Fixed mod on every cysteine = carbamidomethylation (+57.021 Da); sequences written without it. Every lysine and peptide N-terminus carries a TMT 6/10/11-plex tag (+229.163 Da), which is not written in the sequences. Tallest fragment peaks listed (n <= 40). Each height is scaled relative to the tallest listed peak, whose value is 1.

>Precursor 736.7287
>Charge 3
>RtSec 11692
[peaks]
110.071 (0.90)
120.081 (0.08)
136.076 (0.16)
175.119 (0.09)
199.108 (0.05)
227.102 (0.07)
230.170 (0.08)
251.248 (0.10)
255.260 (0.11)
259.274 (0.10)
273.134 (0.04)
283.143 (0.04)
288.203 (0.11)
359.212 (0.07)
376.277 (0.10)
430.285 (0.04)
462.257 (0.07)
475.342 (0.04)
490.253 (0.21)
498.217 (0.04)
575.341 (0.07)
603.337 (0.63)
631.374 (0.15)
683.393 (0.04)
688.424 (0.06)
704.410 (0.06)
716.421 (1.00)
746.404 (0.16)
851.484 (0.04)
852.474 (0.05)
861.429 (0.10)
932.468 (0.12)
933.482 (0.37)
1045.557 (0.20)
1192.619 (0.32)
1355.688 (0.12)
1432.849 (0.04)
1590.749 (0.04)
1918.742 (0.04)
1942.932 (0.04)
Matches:
  EMILHYFLADDTIEIR [90%]
Molecular formula: C98[13C]4H159N22[15N]O29S | Calculated monoisotopic mass: 2207.1499 Da | Cleavages seen: 13 of 15 | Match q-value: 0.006 | Order not shown by the fragments: T12-E14
Peak annotations:
H immonium: 110.071
F immonium: 120.081
Y immonium: 136.076
y1: 175.119
whole tag: 230.170
y2: 288.203
b1: 359.212
a2: 462.257
b2: 490.253
a3: 575.341
b3: 603.337
y5: 631.374
a4: 688.424
b4: 716.421
y6: 746.404
y7: 861.429
y8: 932.468
y9: 1045.557
y10: 1192.619
y11: 1355.688

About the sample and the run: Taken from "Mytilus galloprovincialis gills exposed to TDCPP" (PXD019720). Species sampled: Mytilus galloprovincialis. Recorded for this sample: run type: fraction series; material: gills; mixed conditions: control, solvent control (acetone) and TDCPP 10 µg/L at 7 and 28 days; extract: high pH reversed-phase peptide fraction; fraction: fraction 5. The protein sample was treated with trypsin for digestion. The data come from LTQ Orbitrap Elite.